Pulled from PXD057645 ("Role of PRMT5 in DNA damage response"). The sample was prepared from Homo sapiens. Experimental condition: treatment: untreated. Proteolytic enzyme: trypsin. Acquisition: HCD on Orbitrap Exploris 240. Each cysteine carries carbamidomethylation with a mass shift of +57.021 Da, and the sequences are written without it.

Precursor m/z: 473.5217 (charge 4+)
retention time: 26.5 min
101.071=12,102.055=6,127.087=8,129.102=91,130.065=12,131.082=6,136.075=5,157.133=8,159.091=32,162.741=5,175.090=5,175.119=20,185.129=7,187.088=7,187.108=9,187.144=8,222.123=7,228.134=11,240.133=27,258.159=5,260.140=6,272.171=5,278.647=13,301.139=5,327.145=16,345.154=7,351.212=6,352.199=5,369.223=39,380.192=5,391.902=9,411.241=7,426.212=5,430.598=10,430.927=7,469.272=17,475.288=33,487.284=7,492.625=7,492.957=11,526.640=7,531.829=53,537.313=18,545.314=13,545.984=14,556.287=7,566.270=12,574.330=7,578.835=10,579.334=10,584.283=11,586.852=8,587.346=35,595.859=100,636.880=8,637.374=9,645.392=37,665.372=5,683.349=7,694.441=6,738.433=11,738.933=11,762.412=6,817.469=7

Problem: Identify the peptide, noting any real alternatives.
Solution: EKGTWVQLKRQPAPPR (confidence 99%)

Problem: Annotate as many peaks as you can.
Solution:
mz,ion
595.859,y10^2
531.829,y9^2
369.223,y3
645.392,y11^2
587.346,y10-17^2
475.288,y8^2
159.091,imm W
240.133,b2-18
175.119,y1
537.313,y5
327.145,internal-GTW-18
545.314,y14^3
101.071,imm Q
228.134,internal-VQ
738.933,y12^2+i
584.283,b5-18
738.433,y12^2
492.957,y12^3+i
430.598,y11^3
636.880,y11-17^2
345.154,internal-GTW
683.349,b6-18
492.625,y12^3
411.241,y7^2
817.469,y14^2
102.055,a1
351.212,y3-18
665.372,y6
352.199,y3-17
272.171,y2

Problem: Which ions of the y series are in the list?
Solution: y1, y2, y3, y5, y6, y7, y8, y9, y10, y11, y12 and y14.

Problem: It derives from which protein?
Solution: Large ribosomal subunit protein eL21 (RPL21, P46778), residues 121 to 136.

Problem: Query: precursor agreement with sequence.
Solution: Referenced to the computed m/z of 473.5220, the error is -0.6 ppm.

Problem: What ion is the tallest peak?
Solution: The peak at m/z 595.859 belongs to y10^2, i.e. the last 10 residues (QLKRQPAPPR), charge 2+.